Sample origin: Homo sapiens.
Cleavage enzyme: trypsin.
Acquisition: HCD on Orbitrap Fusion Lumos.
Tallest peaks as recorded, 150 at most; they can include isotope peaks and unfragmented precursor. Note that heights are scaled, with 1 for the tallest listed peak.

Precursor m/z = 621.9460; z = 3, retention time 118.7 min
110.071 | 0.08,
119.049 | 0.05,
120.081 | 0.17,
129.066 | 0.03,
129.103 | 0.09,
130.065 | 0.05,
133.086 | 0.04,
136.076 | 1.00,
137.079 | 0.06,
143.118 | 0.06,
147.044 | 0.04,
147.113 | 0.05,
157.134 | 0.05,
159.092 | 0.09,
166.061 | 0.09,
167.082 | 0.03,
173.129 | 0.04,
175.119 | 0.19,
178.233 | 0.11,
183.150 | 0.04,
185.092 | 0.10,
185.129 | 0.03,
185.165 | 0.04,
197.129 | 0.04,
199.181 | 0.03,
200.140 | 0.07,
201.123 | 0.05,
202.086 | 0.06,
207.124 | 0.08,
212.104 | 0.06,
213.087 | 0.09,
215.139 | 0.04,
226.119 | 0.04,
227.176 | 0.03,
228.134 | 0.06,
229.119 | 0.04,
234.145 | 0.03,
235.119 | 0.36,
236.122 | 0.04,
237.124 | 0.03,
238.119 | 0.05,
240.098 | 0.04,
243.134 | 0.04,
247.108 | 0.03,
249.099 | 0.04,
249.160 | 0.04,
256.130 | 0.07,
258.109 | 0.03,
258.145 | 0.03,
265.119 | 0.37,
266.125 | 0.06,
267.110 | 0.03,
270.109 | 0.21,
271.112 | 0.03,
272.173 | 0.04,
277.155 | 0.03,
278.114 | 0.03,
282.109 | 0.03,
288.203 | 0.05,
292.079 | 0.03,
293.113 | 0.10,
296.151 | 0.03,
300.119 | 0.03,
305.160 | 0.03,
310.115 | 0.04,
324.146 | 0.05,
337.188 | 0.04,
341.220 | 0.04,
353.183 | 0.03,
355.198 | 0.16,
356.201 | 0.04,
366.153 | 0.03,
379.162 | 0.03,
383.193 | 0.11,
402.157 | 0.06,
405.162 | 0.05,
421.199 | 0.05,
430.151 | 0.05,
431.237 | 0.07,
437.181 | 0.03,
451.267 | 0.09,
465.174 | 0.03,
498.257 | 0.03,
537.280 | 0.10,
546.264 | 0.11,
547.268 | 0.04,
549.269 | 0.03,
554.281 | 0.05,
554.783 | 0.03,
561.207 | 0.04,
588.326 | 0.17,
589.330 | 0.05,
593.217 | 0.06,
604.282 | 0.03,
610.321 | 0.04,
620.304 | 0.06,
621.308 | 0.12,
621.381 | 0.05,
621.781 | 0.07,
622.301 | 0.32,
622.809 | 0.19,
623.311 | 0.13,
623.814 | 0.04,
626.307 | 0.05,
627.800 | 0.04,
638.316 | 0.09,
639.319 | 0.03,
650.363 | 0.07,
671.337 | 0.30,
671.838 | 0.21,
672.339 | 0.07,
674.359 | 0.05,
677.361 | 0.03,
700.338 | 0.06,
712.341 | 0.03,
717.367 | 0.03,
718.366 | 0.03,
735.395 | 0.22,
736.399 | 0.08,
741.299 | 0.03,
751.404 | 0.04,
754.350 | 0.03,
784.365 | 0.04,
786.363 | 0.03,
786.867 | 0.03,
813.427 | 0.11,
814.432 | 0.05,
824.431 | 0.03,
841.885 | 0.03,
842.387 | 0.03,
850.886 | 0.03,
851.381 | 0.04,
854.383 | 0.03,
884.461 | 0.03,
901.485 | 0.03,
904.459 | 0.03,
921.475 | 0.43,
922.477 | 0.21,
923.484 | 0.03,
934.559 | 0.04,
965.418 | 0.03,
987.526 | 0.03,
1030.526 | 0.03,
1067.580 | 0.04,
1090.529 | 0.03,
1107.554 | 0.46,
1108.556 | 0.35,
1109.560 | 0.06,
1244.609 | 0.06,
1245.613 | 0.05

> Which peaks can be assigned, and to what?
imm. H at 110.071, imm. F at 120.081, imm. Y at 136.076, imm. Y iso1 at 137.079, imm. W at 159.092, y1 at 175.119, internal DP-CO at 185.092, internal PH-CO at 207.124, internal DP at 213.087, internal PH at 235.119, internal PH iso1 at 236.122, internal YL-CO at 249.160, a2 at 265.119, a2 iso1 at 266.125, internal YL at 277.155, y2 at 288.203, b2 at 293.113, internal HW-CO at 296.151, internal HW at 324.146, internal PHW at 421.199, y3 at 451.267, internal DDPH at 465.174, y7++ at 554.281, y7++ iso1 at 554.783, y4 at 588.326, y4 iso1 at 589.330, y9++ at 671.337, y9++ iso1 at 671.838, y9++ iso2 at 672.339, y5 at 735.395, y5 iso1 at 736.399, internal PHWWF at 754.350, y11++ at 786.363, y11++ iso1 at 786.867, y12-H2O++ at 841.885, y12-H2O++ iso1 at 842.387, y12++ at 850.886, y12++ iso1 at 851.381, y6 at 921.475, y6 iso1 at 922.477, y6 iso2 at 923.484, y7-NH3 at 1090.529, y7 at 1107.554, y7 iso1 at 1108.556, y7 iso2 at 1109.560, y8 at 1244.609, y8 iso1 at 1245.613

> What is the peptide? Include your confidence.
* YEDDPHWWFHYLR	0.99

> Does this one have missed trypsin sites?
None were missed.